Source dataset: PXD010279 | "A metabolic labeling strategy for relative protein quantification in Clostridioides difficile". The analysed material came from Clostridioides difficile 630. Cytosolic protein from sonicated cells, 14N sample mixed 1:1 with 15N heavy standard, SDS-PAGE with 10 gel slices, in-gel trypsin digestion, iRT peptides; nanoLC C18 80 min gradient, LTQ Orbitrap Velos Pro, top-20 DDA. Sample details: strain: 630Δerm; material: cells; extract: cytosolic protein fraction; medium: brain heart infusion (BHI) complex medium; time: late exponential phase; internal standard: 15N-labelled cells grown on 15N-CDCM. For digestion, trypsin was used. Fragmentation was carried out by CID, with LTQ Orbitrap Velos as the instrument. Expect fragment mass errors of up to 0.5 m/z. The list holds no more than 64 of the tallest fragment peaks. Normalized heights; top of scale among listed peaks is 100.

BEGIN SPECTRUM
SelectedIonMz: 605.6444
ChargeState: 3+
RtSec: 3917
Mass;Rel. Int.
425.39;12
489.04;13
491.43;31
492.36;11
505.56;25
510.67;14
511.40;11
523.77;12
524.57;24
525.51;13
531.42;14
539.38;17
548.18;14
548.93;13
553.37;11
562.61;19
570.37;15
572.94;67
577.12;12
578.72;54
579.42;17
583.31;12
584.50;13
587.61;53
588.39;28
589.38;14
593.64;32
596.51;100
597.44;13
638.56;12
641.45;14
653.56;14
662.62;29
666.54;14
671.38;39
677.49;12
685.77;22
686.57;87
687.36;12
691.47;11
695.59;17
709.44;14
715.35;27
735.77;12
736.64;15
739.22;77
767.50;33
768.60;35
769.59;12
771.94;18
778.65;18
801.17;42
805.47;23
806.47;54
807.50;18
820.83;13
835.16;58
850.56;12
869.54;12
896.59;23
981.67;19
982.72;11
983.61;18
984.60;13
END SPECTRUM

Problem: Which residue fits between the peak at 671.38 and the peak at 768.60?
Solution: Observed difference: 97.22. Matching residue: proline (P). Residue mass: 97.05.

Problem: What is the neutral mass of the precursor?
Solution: It comes to 1813.911 Da, via (m/z − 1.00728) × 3.

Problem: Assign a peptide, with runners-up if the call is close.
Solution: TIEVDIPAGIDDGQMIK (confidence 0.99)

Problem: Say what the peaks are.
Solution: y9++ 489.04, b10++ 505.56, y10++ 524.57, y11++ 572.94, b6 671.38, y6 691.47, y14++ 736.64, b7 768.60, b7 isotope 769.59, b15++ 778.65, y15++ 801.17, y7 806.47, y7 isotope 807.50, b16++ 835.16, b9 896.59

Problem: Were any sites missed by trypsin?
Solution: Zero missed sites.

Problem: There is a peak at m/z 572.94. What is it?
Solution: Ion y11++ is the peak at m/z 572.94: the last 11 residues (PAGIDDGQMIK), charge 2+.